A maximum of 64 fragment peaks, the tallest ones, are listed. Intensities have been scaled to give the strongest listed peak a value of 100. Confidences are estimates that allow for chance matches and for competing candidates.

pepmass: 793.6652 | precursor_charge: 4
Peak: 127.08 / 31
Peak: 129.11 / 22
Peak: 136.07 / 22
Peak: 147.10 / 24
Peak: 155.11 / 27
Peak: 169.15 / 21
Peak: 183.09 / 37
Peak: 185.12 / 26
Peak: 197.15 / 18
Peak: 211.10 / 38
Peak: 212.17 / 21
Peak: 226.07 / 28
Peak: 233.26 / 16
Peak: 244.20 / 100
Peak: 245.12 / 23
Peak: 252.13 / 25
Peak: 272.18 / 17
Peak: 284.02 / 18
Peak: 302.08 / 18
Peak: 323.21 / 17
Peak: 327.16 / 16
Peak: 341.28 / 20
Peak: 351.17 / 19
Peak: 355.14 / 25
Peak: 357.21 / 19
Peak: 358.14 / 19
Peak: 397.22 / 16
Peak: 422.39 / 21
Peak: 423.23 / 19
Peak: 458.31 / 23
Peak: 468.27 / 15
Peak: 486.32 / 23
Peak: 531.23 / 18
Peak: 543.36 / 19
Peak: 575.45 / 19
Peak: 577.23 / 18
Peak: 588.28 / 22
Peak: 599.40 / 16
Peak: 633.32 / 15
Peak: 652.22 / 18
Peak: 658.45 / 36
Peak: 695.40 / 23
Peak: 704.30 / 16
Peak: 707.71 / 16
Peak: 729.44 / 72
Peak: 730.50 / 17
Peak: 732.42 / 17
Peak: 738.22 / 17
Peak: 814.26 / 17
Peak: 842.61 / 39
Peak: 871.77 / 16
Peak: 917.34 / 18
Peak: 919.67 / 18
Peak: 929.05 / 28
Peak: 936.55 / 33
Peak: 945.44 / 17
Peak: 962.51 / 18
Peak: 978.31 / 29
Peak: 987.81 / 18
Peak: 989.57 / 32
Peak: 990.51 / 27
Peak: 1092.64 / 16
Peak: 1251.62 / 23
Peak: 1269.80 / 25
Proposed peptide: no reliable match
Neutral mass: 3170.632 Da

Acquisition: Sample source (organism): Mus musculus. The data come from Orbitrap Fusion Lumos. Expect fragment mass errors of up to 0.5 m/z.